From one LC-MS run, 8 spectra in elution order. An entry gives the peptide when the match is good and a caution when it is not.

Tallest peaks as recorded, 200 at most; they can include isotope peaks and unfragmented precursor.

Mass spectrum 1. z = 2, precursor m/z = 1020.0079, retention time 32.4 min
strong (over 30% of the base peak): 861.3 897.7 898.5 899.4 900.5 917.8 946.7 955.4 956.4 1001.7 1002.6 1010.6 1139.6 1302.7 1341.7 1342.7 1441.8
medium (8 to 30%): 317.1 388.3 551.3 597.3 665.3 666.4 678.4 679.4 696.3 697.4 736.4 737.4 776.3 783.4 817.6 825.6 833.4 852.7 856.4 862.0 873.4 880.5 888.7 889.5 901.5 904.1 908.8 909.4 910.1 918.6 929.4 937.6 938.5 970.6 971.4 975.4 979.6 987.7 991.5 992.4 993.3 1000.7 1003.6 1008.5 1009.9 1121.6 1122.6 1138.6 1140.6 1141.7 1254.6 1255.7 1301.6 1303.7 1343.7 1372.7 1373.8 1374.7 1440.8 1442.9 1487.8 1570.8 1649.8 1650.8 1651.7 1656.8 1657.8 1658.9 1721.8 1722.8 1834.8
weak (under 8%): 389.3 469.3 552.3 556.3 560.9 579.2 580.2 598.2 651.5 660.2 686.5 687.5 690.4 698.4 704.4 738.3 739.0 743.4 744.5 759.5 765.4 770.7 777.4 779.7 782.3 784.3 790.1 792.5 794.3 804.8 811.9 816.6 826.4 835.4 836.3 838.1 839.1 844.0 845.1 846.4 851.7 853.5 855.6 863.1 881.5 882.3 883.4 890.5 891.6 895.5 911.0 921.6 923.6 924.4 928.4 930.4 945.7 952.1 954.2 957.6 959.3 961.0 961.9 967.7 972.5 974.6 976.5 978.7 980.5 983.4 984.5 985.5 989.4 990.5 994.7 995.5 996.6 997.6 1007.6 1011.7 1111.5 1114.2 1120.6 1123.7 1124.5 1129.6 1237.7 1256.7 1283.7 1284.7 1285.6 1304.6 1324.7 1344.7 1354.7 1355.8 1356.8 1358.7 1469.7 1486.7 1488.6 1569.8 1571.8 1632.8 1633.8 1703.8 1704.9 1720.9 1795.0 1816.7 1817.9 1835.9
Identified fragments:
317.1  y3+
388.3  y4+
551.3  y5+
579.2  b5-H2O+
597.3  b5+
598.2  b5+ iso1
665.3  y6+
666.4  y6+ iso1
678.4  b6-H2O+
679.4  b6-NH3+
696.3  b6+
736.4  y7+
737.4  y7+ iso1
765.4  b7-H2O+
783.4  b7+
880.5  b8-H2O+
946.7  b17++ or y17-H2O++
955.4  y17++
1008.5  b9-H2O+
1010.6  p-H2O++
1111.5  a10+
1121.6  b10-H2O+
1122.6  b10-NH3+
1139.6  b10+
1140.6  y10+
1141.7  y10+ iso1
1237.7  y11-H2O+
1255.7  y11+
1256.7  y11+ iso1
1284.7  b11-H2O+
1302.7  b11+
1303.7  b11+ iso1
1324.7  y12-H2O+
1342.7  y12+
1343.7  y12+ iso1
1355.8  b12-H2O+
1356.8  b12-H2O+ iso1
1373.8  b12+
1374.7  b12+ iso1
1441.8  y13+
1442.9  y13+ iso1
1469.7  b13-H2O+
1487.8  b13+
1570.8  y14+
1571.8  y14+ iso1
1632.8  b14-H2O+
1633.8  b14-NH3+
1650.8  b14+
1651.7  b14+ iso1
1657.8  y15+
1658.9  y15+ iso1
1703.8  b15-H2O+
1721.8  b15+
1722.8  b15+ iso1
1795.0  y16+
1834.8  b16+
1835.9  b16+ iso1
Top hit: KDHSEVSN(+0.98)QLYANYAIGK as its M+1 isotope (confidence 0.85)
Protein match: Vacuolar proton pump subunit B (CHLRE_02g076350v5, A8IA45)
Taxon: Chlamydomonas reinhardtii
Observed mass: 2038.001 Da (M+1 peak)

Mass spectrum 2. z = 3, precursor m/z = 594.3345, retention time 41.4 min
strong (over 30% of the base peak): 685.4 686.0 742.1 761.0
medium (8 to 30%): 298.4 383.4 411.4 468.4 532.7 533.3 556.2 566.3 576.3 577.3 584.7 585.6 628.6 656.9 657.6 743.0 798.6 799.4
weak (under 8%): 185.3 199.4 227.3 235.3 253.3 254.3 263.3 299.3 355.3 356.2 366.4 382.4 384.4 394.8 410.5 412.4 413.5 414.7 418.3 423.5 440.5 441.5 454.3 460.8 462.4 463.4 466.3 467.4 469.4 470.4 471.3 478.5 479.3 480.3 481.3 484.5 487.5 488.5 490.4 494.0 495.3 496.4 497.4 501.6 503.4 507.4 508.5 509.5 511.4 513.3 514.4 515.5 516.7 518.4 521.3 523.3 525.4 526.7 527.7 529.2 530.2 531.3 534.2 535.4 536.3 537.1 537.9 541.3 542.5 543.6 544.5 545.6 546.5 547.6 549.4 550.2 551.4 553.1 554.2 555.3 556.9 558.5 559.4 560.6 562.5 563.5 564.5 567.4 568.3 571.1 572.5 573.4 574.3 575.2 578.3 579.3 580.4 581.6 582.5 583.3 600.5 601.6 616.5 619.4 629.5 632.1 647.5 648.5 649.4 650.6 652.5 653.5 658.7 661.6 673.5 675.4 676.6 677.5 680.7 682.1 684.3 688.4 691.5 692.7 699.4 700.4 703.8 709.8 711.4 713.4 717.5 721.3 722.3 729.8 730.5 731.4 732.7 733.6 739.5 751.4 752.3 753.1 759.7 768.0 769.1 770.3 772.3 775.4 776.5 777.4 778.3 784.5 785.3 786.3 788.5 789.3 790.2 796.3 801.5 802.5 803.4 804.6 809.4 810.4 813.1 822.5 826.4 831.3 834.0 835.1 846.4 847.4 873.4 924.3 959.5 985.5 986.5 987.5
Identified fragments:
185.3  b2+
298.4  b3+
383.4  a4+
411.4  b4+ or b10++
466.3  y4+
467.4  y4+ iso1
468.4  b5+
469.4  b5+ iso1
525.4  b6+
566.3  b13++
582.5  b7+
583.3  b7+ iso1
628.6  y13++
650.6  y6+
656.9  y14++
685.4  y15++
742.1  y16++
798.6  y17++
Top hit: LAIIGGGPAAHTAAIYAGR as its M+1 isotope (confidence 0.99)
Protein match: FAD/NAD(P)-binding domain-containing protein (CHLRE_02g098850v5, A8I208)
Taxon: Chlamydomonas reinhardtii
Observed mass: 1779.982 Da (M+1 peak)

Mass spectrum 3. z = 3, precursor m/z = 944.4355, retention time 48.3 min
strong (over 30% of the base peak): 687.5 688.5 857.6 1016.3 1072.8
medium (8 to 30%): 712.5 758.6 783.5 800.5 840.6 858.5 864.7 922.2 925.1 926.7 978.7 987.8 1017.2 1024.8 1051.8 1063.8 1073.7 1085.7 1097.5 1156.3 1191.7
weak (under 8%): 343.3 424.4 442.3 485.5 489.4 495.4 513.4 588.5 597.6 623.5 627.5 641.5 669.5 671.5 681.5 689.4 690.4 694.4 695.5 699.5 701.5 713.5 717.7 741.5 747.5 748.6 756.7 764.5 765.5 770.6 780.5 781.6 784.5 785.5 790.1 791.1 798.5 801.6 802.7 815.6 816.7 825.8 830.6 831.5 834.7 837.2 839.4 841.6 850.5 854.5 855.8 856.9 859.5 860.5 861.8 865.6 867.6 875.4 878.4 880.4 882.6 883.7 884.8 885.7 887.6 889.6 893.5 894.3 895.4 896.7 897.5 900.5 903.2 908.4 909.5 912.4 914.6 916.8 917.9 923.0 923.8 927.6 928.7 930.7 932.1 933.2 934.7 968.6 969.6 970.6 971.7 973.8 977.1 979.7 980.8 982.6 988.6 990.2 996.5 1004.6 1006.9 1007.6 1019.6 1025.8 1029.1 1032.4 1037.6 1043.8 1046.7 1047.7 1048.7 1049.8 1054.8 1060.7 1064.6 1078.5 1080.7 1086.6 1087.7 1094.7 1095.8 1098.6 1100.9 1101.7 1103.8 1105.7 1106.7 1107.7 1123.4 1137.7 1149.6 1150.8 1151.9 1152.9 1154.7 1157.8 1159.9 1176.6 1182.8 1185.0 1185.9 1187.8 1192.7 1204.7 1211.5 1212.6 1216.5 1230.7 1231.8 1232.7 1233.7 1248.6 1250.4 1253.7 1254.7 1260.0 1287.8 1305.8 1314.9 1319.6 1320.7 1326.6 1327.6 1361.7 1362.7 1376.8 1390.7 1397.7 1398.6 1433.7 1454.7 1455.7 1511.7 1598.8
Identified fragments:
442.3  b7+
513.4  b8+
641.5  b10+
687.5  y7+
688.5  y7+ iso1
712.5  b11+
713.5  b11+ iso1
783.5  b12+
784.5  b12+ iso1
800.5  y8+
801.6  y8+ iso1
840.6  b13+
841.6  b13+ iso1
857.6  y9+
858.5  y9+ iso1
864.7  b24-H2O++
897.5  b14+
922.2  b25-H2O++
968.6  b15+
969.6  b15+ iso1
970.6  y10+
971.7  y10+ iso1
978.7  b26-H2O++
987.8  b26++
1016.3  b27++
1024.8  y23++
1063.8  b28-H2O++
1072.8  b28++
1085.7  y11+
1086.6  y11+ iso1
1097.5  b16+
1098.6  b16+ iso1
1154.7  b17+
1232.7  y12+
1233.7  y12+ iso1
1376.8  y14+
1511.7  b22+
1598.8  b23+
Top hit: GGAAGGAAGAAAGGAEGGDAGGSFDIGLPGAEEGK as its M+1 isotope (confidence 0.99)
Protein match: glutamate--tRNA ligase (CHLRE_11g467547v5, A8JF35)
Taxon: Chlamydomonas reinhardtii
Observed mass: 2830.285 Da (M+1 peak)

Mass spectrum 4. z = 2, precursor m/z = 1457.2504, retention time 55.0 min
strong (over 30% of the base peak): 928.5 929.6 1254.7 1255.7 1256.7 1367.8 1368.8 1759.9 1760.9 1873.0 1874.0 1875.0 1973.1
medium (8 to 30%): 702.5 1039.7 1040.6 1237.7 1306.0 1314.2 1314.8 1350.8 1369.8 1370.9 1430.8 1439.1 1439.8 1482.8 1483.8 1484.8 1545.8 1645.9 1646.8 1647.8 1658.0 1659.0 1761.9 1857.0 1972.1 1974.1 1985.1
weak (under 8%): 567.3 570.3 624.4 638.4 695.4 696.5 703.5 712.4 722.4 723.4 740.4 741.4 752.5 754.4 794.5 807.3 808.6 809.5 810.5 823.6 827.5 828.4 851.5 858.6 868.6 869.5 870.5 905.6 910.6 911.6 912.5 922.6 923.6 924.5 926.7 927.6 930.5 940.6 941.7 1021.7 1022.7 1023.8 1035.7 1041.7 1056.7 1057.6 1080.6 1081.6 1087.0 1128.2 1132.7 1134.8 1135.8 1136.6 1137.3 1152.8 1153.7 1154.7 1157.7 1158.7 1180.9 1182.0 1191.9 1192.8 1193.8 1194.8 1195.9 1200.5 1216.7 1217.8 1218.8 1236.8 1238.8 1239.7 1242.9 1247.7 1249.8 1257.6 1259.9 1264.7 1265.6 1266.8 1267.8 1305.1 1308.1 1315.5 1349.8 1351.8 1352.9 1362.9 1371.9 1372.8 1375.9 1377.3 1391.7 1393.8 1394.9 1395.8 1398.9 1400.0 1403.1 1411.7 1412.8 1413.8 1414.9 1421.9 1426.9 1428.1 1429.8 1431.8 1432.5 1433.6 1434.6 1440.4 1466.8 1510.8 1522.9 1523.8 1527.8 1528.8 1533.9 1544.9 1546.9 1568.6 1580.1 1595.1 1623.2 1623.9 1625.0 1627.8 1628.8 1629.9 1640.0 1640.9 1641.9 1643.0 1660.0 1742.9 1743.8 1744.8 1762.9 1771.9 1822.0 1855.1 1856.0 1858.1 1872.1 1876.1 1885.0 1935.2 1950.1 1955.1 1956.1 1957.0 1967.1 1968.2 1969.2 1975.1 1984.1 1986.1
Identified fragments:
624.4  b6-NH3+
702.5  y5+
703.5  y5+ iso1
722.4  b7-H2O+
723.4  b7-NH3+
740.4  b7+
741.4  b7+ iso1
810.5  b8-NH3+
827.5  b8+
922.6  b9-H2O+
928.5  y7+
929.6  y7+ iso1
940.6  b9+
941.7  b9+ iso1
1021.7  b10-H2O+
1022.7  b10-NH3+
1023.8  b10-NH3+ iso1
1039.7  b10+
1040.6  b10+ iso1
1056.7  y8+
1057.6  y8+ iso1
1134.8  b11-H2O+
1135.8  b11-NH3+
1152.8  b11+
1157.7  y9+
1237.7  y10-NH3+
1238.8  y10-NH3+ iso1
1249.8  b12-H2O+
1254.7  y10+
1255.7  y21-H2O++
1314.2  y22++
1349.8  y11-H2O+
1350.8  y11-NH3+
1351.8  y11-NH3+ iso1
1367.8  y11+
1412.8  b13-H2O+
1430.8  b13+
1431.8  b13+ iso1
1482.8  y12+
1527.8  b14-H2O+
1545.8  b14+
1546.9  b14+ iso1
1627.8  y13-H2O+
1640.9  b15-H2O+
1645.9  y13+
1659.0  b15+
1660.0  b15+ iso1
1742.9  y14-H2O+
1743.8  y14-NH3+
1744.8  y14-NH3+ iso1
1760.9  y14+
1761.9  y14+ iso1
1856.0  y15-H2O+
1857.0  b17+
1858.1  b17+ iso1
1874.0  y15+
1875.0  y15+ iso1
1955.1  y16-H2O+
1967.1  b18-H2O+
1968.2  b18-H2O+ iso1
1973.1  y16+
1974.1  y16+ iso1
1985.1  b18+
1986.1  b18+ iso1
Top hit: GIDVQQVSLVIN(+0.98)YDLPTQPENYLHR as its M+1 isotope (confidence 0.80); alternatively GIDVQQVSLVINYDLPTQ(+0.98)PENYLHR as its M+1 isotope (confidence 0.10)
Protein match: RNA helicase (CHLRE_06g298650v5, A0A2K3DQS2)
Taxon: Chlamydomonas reinhardtii
Observed mass: 2912.486 Da (M+1 peak)

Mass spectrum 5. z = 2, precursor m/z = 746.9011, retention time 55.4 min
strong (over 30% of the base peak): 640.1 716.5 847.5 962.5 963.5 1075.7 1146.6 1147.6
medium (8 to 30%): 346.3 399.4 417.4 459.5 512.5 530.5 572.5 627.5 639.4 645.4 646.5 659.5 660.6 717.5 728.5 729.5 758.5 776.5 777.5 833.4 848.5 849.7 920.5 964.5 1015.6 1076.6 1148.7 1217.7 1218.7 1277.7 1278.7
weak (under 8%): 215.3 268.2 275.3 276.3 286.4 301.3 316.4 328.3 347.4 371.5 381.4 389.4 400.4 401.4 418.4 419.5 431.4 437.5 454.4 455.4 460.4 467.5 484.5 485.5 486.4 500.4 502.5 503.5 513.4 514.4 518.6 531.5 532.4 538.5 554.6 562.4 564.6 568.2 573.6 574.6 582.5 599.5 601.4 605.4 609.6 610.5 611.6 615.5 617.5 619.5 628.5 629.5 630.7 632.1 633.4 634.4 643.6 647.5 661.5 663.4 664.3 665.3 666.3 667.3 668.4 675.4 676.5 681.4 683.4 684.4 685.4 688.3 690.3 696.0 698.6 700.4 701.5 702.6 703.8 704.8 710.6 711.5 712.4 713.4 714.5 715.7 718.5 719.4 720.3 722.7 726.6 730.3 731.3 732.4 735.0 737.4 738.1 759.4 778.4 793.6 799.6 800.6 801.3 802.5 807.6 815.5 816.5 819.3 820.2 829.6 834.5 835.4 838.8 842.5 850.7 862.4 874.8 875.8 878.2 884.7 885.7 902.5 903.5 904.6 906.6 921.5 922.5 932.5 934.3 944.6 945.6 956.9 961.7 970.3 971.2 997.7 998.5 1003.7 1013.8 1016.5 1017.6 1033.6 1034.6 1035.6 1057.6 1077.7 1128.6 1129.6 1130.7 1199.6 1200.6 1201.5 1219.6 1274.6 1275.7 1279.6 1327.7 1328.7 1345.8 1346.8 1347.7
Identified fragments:
215.3  b2+
275.3  y3+
346.3  y4+ or b3+
389.4  a4+
399.4  b4-H2O+
400.4  b4-H2O+ iso1
417.4  b4+
418.4  b4+ iso1
459.5  y5+
460.4  y5+ iso1
502.5  a5+
512.5  b5-H2O+
513.4  b5-H2O+ iso1
530.5  b5+
531.5  b5+ iso1
572.5  y6+
573.6  y6+ iso1
627.5  b6-H2O+
628.5  b6-H2O+ iso1
639.4  y13++
645.4  b6+
646.5  b6+ iso1
659.5  y7+
660.6  y7+ iso1
698.6  y8-H2O+
716.5  y8+
717.5  y8+ iso1
758.5  b7-H2O+
759.4  b7-H2O+ iso1
776.5  b7+
777.5  b7+ iso1
815.5  b8-H2O+
816.5  b8-H2O+ iso1
833.4  b8+
834.5  b8+ iso1
847.5  y9+
848.5  y9+ iso1
902.5  b9-H2O+
903.5  b9-H2O+ iso1
920.5  b9+
921.5  b9+ iso1
944.6  y10-H2O+
962.5  y10+
963.5  y10+ iso1
1015.6  b10-H2O+
1016.5  b10-H2O+ iso1
1033.6  b10+
1075.7  y11+
1076.6  y11+ iso1
1146.6  y12+
1147.6  y12+ iso1
1199.6  b12-H2O+
1200.6  b12-H2O+ iso1
1217.7  b12+
1218.7  b12+ iso1
1274.6  b13+
1275.7  b13+ iso1
1277.7  y13+
1278.7  y13+ iso1
1327.7  b14-H2O+
1328.7  b14-H2O+ iso1
1345.8  b14+
1346.8  b14+ iso1
Top hit: TLMALDMGSLIAGAK as its M+1 isotope (confidence 0.99)
Protein match: Clp R domain-containing protein (CHLRE_02g090850v5, A0A2K3E193)
Taxon: Chlamydomonas reinhardtii
Observed mass: 1491.788 Da (M+1 peak)

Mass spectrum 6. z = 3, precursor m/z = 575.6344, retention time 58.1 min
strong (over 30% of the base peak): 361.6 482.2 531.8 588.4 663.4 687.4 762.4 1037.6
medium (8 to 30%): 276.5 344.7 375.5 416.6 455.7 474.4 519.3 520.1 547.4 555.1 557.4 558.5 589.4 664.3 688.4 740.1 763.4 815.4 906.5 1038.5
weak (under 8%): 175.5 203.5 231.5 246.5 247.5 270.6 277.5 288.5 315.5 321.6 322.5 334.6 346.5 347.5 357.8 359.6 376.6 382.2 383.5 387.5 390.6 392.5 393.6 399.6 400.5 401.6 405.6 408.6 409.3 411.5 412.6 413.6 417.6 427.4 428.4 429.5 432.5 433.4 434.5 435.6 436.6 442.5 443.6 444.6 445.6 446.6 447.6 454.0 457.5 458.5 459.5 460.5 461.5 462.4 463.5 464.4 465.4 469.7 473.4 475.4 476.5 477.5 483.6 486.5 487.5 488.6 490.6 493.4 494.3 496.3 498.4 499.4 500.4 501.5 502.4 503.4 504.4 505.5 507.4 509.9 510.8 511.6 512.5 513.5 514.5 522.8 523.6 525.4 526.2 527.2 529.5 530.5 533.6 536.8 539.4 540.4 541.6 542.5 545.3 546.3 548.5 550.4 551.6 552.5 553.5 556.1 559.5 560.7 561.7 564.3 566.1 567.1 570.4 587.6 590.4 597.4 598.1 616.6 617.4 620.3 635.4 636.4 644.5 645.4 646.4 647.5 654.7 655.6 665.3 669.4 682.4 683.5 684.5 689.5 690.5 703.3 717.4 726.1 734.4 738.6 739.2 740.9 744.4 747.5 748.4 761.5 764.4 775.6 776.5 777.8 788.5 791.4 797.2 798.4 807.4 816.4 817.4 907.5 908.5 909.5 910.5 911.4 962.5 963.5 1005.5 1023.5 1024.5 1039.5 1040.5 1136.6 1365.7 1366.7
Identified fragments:
482.2  y9++
493.4  b4+
519.3  b9++
531.8  y10++
550.4  b5+
551.6  b5+ iso1
597.4  b11++
616.6  y12++
663.4  b6+
664.3  b6+ iso1
669.4  y7-H2O+
687.4  y7+
688.4  y7+ iso1
740.1  b14++
747.5  y14++
762.4  b7+
763.4  b7+ iso1
815.4  y8+
816.4  y8+ iso1
909.5  b8+
910.5  b8+ iso1
962.5  y9+
1037.6  b9+
1038.5  b9+ iso1
Top hit: MVDFGIVFQVGDGIAR as its M+1 isotope (confidence 0.99)
Protein match: ATP synthase subunit alpha, chloroplastic (atpA, P26526)
Taxon: Chlamydomonas reinhardtii
Observed mass: 1723.881 Da (M+1 peak)

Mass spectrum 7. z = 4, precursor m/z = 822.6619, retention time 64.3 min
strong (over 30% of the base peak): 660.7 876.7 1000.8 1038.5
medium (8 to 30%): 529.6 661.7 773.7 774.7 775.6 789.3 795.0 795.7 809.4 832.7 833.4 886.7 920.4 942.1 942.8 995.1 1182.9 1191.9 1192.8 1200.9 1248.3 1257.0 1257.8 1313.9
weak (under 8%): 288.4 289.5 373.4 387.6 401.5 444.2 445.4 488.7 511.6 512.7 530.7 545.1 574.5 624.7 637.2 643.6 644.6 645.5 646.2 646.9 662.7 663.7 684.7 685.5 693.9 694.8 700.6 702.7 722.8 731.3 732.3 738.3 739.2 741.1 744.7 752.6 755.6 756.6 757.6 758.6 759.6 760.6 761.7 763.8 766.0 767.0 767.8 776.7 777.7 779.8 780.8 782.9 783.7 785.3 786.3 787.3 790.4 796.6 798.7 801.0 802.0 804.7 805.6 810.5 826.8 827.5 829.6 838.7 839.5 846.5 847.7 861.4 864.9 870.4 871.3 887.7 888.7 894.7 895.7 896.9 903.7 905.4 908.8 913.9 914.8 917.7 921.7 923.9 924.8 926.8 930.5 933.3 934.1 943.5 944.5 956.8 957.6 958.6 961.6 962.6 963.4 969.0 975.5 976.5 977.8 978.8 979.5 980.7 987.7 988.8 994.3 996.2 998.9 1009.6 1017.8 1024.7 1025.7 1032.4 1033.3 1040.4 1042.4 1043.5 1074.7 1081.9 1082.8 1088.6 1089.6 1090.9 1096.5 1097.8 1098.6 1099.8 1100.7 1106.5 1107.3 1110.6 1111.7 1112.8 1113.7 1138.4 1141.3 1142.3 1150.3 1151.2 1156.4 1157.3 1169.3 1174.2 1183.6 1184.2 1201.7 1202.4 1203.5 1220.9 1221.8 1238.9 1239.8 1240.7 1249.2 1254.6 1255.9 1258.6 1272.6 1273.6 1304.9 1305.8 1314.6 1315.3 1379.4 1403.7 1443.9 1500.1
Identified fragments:
288.4  y2+
401.5  y3+
529.6  y4+
530.7  y4+ iso1
660.7  y5+
661.7  y5+ iso1
773.7  y6+
774.7  y6+ iso1
795.7  b15++
886.7  y7+
887.7  y7+ iso1
942.1  y16++
1191.9  b22-H2O++
1200.9  b22++
1248.3  b23-H2O++
1313.9  b24++
Top hit: QAFDEAIAELDSLGEESYKDSTLIMQLLR as its M+2 isotope (confidence 0.98)
Protein match: 14-3-3-like protein (P52908)
Taxon: Chlamydomonas reinhardtii
Observed mass: 3286.618 Da (M+2 peak)

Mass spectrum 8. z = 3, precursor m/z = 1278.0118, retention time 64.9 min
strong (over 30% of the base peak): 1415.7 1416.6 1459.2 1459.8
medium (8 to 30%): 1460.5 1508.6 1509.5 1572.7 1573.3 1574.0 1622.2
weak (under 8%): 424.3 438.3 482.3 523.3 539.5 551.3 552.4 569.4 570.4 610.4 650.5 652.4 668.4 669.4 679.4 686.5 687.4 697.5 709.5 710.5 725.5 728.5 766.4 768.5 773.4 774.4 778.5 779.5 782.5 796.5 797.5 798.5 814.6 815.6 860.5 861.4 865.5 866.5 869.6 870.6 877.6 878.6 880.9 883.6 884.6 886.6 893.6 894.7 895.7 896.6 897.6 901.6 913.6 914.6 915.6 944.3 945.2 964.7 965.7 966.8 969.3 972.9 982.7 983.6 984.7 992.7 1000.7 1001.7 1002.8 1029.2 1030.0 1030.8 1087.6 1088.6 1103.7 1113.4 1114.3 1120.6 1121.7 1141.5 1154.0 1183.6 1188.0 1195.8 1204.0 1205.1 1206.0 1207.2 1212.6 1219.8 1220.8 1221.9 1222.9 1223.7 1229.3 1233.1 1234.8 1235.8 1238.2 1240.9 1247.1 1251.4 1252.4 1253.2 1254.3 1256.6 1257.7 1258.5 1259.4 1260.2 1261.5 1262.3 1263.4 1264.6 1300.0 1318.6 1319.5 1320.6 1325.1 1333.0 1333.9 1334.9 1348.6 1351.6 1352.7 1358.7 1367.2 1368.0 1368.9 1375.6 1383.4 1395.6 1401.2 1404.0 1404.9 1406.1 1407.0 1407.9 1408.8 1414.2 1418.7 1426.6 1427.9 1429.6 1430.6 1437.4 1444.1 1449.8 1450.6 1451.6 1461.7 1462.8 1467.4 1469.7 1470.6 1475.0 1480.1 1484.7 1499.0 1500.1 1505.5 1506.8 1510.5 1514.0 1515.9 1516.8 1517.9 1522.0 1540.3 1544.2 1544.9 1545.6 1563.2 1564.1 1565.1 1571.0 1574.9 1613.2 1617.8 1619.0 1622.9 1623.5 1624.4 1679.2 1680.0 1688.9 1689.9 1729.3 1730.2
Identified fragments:
796.5  b9-H2O+
797.5  b9-H2O+ iso1
895.7  b10-H2O+
896.6  b10-H2O+ iso1
982.7  b11-H2O+
983.6  b11-H2O+ iso1
1000.7  b11+
1204.0  y22++
1318.6  y25++
1367.2  y26++
1415.7  y27++
1459.2  y28++
1460.5  b31-H2O++
1508.6  y29++
1544.2  y30++
1572.7  y31++
1622.2  y32++
Top hit: EGSVTIVGAVSPPGGDFSDPVTAATLAIVQ(+0.98)VFWGLDKK as its M+2 isotope (confidence 0.85)
Protein match: H(+)-transporting two-sector ATPase (CHLRE_10g461050v5, A8I164)
Taxon: Chlamydomonas reinhardtii
Observed mass: 3831.014 Da (M+2 peak)

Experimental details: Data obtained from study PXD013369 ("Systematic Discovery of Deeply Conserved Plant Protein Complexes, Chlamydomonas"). Sampled organism(s): Chlamydomonas reinhardtii. Recorded for this sample: run type: fraction series; material: whole cells; fraction: 50. The protease here was trypsin. The technique used to fragment the peptides was CID. Low-resolution MS/MS; allow 0.5 m/z on fragment masses.